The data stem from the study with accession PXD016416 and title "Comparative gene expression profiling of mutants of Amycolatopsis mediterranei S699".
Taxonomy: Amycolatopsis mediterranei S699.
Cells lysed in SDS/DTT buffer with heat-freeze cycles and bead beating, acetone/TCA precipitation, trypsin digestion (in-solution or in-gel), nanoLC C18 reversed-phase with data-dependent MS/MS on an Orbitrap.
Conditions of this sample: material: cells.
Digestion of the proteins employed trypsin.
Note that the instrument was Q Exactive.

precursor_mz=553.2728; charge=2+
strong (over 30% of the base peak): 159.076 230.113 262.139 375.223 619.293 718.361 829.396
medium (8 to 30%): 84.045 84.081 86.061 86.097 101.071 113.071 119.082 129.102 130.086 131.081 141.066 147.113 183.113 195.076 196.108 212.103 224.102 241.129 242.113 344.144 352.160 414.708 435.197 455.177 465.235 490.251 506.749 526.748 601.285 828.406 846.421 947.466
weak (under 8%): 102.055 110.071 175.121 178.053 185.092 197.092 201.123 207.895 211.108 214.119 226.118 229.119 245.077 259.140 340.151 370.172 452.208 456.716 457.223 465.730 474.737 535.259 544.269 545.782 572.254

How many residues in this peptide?
The peptide is 10 residues long.

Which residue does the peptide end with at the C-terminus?
Lysine, i.e. K.

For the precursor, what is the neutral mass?
A neutral mass of 1104.531 Da follows from (m/z − 1.00728) × 2.

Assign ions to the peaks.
{"y1": 147.113, "y2": 262.139, "y3": 375.223, "y4": 490.251, "y5": 619.293, "y6": 718.361, "y7": 846.421, "y8": 947.466, "b2": 159.076, "y1-H2O": 129.102, "y1-NH3": 130.086, "y5-H2O": 601.285, "y7-H2O": 828.406, "y7-NH3": 829.396, "y7-H2O^2": 414.708, "y8-H2O^2": 465.235, "b2-H2O": 141.066, "b3-H2O": 242.113, "b4-H2O": 370.172, "a2": 131.081, "p-H2O^2": 544.269, "internal-VE-CO": 201.123, "internal-VE-H2O": 211.108, "internal-TQ-H2O": 212.103, "internal-VE": 229.119, "internal-TQ": 230.113, "internal-ED": 245.077, "internal-VED": 344.144, "imm. E-H2O": 84.045, "imm. K-NH3": 84.081, "imm. L/I": 86.097, "imm. Q": 101.071, "imm. E": 102.055}

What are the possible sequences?
GTTQVEDLDK
Certainty: almost certain, 99%
Next best: none